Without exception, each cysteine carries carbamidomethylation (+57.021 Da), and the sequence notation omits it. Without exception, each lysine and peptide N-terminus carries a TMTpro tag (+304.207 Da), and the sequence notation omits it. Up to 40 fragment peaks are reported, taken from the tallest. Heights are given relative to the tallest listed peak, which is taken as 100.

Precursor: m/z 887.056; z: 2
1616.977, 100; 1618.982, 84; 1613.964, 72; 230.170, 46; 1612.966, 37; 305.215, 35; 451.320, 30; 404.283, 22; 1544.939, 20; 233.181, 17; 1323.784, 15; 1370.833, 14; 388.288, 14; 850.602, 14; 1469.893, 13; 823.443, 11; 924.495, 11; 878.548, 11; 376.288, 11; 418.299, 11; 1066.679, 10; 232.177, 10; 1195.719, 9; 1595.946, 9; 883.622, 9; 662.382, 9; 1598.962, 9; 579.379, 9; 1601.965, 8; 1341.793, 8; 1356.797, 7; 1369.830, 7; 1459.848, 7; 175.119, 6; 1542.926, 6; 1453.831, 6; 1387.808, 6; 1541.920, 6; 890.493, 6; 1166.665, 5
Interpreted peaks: cleaved tag (305.215), a1 (376.288), b1 (404.283), y1 (451.320), b4 (662.382), precursor-NH3(2+) (878.548), y2 (883.622), b6 (890.493), y7 (1369.830)
Interpretation: VSGNVEKK
Certainty: very likely
Other candidates: none
Calculated mass: 1772.0978 Da
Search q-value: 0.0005
Precursor neutral mass: 1772.097 Da

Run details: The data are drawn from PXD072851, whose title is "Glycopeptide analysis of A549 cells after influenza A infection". Sample conditions: organism: Homo sapiens; influenza A virus; strain: A549; material: cells; fraction: F13. Digestion protease: trypsin. Fragmentation mode: HCD.